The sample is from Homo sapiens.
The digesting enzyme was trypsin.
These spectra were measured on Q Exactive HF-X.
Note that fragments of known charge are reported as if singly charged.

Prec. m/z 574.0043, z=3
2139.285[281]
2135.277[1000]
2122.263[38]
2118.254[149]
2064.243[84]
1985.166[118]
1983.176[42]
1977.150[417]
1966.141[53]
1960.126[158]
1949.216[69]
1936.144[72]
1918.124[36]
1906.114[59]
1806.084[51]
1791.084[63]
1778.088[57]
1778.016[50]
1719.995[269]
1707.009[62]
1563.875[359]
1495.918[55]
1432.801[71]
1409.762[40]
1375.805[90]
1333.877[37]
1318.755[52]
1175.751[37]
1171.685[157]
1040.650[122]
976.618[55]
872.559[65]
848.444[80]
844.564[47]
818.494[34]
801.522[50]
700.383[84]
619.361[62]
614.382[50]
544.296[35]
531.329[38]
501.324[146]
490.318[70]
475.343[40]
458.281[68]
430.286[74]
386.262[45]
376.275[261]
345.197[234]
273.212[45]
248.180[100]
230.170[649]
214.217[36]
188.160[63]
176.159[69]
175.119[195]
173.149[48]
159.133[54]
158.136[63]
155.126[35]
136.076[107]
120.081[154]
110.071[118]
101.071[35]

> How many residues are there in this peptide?
11 residues.

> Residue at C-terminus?
Arginine [R].

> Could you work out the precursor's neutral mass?
That works out to 1718.991 Da: (m/z − 1.00728) × 3.

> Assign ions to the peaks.
175.119	y1+ +R
848.444	y7+
1375.805	y10+ +VK(tmt)A
345.197	b1+ +(tmt)-D
801.522	b3+ +VK(tmt)
872.559	b4+ +A
1040.650	b6+ +PA
1171.685	b7+ +M
1318.755	b8+ +F
1432.801	b9+ +N
844.564	a4+
1719.995	prec+
120.081	imm F
230.170	whole tag

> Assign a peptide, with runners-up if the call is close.
(tmt)-DVK(tmt)APAMFNIR (0.99)

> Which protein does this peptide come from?
Small ribosomal subunit protein eS1 (RPS3A, P61247), residues 32 to 42.

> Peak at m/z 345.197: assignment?
That peak, m/z 345.197, is b1+: the first residue (D), charge 1+.